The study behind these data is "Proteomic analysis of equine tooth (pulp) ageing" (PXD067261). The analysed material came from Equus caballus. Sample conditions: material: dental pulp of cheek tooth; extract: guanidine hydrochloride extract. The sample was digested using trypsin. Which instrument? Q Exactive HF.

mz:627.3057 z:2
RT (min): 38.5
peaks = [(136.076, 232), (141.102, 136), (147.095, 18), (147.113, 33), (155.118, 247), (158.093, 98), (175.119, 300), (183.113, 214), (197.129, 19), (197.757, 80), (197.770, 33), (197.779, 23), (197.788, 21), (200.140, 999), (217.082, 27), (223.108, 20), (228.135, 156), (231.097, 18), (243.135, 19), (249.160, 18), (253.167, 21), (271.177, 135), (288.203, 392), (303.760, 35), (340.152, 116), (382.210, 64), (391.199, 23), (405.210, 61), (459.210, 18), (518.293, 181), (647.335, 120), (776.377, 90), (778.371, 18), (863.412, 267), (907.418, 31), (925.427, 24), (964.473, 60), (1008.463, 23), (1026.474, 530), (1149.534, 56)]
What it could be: {"NIYSEELRET": "99%"}
Modified residues: none
Chemical formula: C53H84N14O21
Theoretical neutral mass: 1252.5935 Da
Matched intensity: 56%
Bond coverage: 6 of 9
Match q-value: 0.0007
Protein: Prelamin-A/C (LMNA, A0A9L0RWC4)
Organism: Equus caballus
Measured neutral mass: 1252.597 Da
What each peak is: [(136.076, "immonium Y"), (200.140, "a2"), (217.082, "internal SE"), (228.135, "b2"), (231.097, "y2-H2O"), (243.135, "internal EL"), (391.199, "b3"), (405.210, "y3"), (459.210, "internal SEEL"), (518.293, "y4"), (647.335, "y5"), (776.377, "y6"), (863.412, "y7"), (1008.463, "y8-H2O"), (1026.474, "y8")]